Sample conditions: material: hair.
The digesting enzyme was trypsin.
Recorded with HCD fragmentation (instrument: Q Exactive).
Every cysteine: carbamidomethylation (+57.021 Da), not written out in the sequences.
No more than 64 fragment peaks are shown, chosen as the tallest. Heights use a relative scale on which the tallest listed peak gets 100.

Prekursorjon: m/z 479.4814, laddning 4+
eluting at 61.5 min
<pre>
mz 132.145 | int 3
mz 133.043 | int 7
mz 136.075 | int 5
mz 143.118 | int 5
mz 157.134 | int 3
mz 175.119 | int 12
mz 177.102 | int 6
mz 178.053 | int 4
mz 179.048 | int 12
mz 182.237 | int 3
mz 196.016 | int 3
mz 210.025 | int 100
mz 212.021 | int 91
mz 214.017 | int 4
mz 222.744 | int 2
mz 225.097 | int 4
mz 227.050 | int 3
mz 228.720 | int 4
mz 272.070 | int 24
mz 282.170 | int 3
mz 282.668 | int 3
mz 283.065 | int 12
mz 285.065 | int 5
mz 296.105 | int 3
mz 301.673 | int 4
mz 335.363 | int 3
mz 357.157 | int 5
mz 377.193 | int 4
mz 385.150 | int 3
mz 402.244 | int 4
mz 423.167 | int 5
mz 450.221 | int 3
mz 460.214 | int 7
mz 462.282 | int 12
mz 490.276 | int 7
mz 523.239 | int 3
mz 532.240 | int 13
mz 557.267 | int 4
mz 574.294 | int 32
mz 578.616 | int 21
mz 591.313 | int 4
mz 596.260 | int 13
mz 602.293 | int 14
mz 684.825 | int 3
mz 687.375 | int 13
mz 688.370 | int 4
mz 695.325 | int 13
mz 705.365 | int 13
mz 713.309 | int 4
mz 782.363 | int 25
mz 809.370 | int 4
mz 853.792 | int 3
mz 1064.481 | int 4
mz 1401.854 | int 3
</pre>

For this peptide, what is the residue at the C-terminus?
R = arginine.

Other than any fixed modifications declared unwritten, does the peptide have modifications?
The answer is no.

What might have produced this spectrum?
1. YRGLTGGFGSHSVCGGFR | 99%

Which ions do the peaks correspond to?
ion	m/z
y1	175.119
y5	596.260
y6	695.325
y7	782.363
y8^2	460.214
y10^2	532.240
b3	377.193
b4	490.276
b7	705.365
y10-H2O^2	523.239
b5-NH3	574.294
a4	462.282
C(cam) immonium	133.043
Y immonium	136.075

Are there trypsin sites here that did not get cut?
1, located after R2.

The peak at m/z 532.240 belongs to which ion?
The annotation at m/z 532.240 is y10^2, which stands for the last 10 residues (GSHSVCGGFR), charge 2+.

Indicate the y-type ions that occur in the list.
y1, y5, y6, y7, y8 and y10.

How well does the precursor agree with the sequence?
The theoretical value, m/z 479.4812, yields a relative error of +0.5 ppm.